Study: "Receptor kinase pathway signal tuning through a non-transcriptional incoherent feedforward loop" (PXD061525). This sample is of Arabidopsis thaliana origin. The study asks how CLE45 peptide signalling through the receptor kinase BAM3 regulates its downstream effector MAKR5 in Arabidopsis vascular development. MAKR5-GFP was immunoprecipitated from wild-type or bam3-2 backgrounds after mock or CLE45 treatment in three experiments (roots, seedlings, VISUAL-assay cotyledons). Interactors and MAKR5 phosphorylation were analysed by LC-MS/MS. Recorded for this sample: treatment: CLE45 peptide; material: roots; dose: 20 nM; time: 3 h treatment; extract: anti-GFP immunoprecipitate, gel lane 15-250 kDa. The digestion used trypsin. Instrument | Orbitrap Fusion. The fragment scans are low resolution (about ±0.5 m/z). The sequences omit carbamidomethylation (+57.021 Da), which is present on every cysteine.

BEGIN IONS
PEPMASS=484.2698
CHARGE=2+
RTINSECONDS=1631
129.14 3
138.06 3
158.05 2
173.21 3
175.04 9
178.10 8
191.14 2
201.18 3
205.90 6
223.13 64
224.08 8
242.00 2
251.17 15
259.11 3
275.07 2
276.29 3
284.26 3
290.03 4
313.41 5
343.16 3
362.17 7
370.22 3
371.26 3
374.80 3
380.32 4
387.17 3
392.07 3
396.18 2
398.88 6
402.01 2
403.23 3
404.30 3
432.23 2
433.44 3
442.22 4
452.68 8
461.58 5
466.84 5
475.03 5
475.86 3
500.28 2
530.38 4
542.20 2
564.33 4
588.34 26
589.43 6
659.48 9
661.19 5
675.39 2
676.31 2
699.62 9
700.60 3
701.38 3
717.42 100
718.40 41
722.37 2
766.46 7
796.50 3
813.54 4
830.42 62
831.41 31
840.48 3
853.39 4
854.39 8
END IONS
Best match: HIEAIQTR
Certainty: 99%
Modified residues: none | Molecular formula: C41H70N14O13 | Calculated mass: 966.5247 Da | Intensity explained: 67% | Backbone bonds with an ion: 6 of 7 | Observed mass: 966.525 Da
Ions assigned: 158.05 (y1-NH3); 175.04 (y1); 223.13 (a2); 251.17 (b2); 276.29 (y2); 362.17 (b3-H2O); 380.32 (b3); 387.17 (y3-NH3); 500.28 (y4-NH3); 564.33 (b5); 588.34 (y5); 589.43 (y5 M+1); 675.39 (b6-NH3); 717.42 (y6); 718.40 (y6 M+1); 830.42 (y7); 831.41 (y7 M+1)